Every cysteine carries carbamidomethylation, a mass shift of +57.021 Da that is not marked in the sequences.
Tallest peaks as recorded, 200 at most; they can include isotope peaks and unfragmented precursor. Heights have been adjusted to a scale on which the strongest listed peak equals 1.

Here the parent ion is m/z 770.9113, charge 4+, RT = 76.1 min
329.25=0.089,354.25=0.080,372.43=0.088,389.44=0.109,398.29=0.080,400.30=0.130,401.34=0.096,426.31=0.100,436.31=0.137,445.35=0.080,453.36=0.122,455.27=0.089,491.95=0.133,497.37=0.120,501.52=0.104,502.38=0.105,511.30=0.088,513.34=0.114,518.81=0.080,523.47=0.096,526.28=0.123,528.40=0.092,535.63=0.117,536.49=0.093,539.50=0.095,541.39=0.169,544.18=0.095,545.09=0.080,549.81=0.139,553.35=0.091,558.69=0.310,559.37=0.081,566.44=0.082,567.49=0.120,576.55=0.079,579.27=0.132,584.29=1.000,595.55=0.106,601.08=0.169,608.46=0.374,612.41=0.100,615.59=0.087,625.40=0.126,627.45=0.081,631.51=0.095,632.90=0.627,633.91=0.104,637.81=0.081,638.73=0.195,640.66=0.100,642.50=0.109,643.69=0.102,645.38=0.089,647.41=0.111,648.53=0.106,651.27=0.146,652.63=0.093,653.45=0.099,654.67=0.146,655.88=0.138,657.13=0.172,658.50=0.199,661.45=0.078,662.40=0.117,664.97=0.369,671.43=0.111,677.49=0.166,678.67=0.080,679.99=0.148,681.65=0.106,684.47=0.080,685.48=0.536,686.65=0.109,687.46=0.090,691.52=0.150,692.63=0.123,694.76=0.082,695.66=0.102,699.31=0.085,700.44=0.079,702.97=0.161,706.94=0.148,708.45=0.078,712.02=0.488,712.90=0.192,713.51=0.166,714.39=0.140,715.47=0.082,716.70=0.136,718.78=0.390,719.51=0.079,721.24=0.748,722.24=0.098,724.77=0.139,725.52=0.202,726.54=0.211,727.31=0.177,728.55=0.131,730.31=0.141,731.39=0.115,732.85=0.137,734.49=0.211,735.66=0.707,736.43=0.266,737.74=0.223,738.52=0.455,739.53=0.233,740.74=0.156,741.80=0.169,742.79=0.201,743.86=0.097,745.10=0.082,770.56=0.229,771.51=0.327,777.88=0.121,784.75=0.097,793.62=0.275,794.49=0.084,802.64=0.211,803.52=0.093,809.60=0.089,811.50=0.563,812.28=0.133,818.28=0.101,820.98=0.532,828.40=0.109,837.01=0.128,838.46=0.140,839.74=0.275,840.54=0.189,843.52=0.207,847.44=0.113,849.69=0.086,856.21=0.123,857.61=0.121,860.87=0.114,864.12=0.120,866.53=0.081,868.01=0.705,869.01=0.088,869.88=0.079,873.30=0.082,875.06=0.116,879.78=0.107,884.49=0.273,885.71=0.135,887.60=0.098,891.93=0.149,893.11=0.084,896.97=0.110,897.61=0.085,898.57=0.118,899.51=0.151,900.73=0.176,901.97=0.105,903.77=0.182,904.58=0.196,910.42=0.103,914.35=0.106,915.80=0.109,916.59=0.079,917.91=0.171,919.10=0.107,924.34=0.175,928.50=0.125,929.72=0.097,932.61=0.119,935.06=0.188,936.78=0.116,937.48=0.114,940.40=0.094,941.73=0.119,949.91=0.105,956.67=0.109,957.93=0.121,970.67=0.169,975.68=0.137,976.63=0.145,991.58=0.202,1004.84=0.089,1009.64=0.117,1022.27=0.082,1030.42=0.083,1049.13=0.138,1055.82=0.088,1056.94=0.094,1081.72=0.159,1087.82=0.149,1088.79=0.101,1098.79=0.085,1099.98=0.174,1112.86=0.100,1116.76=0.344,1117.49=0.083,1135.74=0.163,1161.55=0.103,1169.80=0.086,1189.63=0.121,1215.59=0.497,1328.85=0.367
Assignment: MGTGVDELLEAVLLQAEVLELTATPSAPGR
Conf.: probable
Not ruled out: none
Modifications: none
Formula: C134H226N34O46S
Mass error: +1.6 ppm
Share of listed intensity explained: 13%
Backbone bonds with an ion: 10 of 29
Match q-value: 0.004
Measured neutral mass: 3079.616 Da
Peak annotations: y3 = 329.25; y4 = 400.30; y6 = 584.29; y7 = 685.48; y7 M+1 = 686.65; y14^2 = 721.24; y9 = 857.61; y10 = 970.67; b21^2 = 1112.86; b11 = 1116.76; b12 = 1215.59; b13 = 1328.85

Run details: For digestion, trypsin was used. MS2 resolution: low (0.5 m/z tolerance).